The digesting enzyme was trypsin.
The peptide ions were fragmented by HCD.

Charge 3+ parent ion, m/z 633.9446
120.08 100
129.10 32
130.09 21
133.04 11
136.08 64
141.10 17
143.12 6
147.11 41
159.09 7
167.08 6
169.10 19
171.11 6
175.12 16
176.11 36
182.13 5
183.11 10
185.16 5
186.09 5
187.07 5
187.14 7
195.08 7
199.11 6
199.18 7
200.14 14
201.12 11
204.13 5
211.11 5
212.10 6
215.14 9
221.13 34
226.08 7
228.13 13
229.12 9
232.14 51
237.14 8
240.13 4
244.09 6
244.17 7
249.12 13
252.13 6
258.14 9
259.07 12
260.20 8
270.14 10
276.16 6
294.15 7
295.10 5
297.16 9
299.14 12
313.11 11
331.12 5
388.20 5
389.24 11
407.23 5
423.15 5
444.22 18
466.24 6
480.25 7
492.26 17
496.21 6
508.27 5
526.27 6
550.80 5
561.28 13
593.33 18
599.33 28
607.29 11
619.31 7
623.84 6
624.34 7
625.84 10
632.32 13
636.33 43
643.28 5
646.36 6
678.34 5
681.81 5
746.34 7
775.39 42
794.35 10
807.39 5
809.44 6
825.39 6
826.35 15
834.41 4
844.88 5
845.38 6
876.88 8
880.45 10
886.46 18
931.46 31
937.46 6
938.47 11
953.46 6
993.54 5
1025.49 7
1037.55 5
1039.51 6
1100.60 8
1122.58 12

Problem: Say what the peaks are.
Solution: 120.08: immonium F; 133.04: immonium C(cam); 136.08: immonium Y; 175.12: y1; 221.13: a2; 232.14: y2; 249.12: b2; 444.22: y4; 466.24: y8(2+); 607.29: y5; 681.81: y11(2+); 746.34: y12(2+); 794.35: y13-CH4SO(2+); 826.35: y13(2+); 834.41: y7; 844.88: y14-CH4SO(2+); 845.38: y14-CH4SO(2+) iso1; 876.88: y14(2+); 931.46: y8

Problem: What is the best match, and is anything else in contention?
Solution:
#1 FTC[+57.0215]EM[+15.9949]FHPNIYPDGR: 99%

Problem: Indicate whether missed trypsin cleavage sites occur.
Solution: It has none.